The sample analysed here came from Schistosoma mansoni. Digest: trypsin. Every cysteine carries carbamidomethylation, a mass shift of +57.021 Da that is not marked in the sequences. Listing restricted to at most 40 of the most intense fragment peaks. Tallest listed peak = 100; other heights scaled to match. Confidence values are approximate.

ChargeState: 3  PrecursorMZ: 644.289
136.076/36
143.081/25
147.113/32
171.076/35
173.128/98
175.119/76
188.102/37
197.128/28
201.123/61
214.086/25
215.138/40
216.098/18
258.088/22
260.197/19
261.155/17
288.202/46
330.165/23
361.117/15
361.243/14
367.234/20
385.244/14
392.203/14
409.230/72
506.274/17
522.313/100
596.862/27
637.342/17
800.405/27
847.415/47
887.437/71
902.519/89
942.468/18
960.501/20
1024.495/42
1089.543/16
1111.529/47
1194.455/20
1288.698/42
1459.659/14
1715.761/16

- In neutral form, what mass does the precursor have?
  Take the m/z, subtract 1.00728, multiply what remains by 3, and you get 1929.845 Da.

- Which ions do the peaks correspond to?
  175.12 -> y1 +R, 409.23 -> y3 +PH, 522.31 -> y4 +I, 637.34 -> y5 +D, 800.41 -> y6 +Y, 887.44 -> y7 +S, 1024.50 -> y8 +H, 1111.53 -> y9 +S, 1715.76 -> y14, 216.10 -> b2 +NT, 392.20 -> y3-NH3, 188.10 -> a2, 258.09 -> int. PC, 361.12 -> int. CAE, 136.08 -> imm. Y

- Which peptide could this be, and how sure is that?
  NTPCAEFSHSYDIPHR
Certainty: almost certain

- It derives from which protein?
  SHSP domain-containing protein (A0A5K4F2Q3), residues 310 to 325.

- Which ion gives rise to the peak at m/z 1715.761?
  mz=1715.761; ion=y14; description=the last 14 residues (PCAEFSHSYDIPHR), charge 1+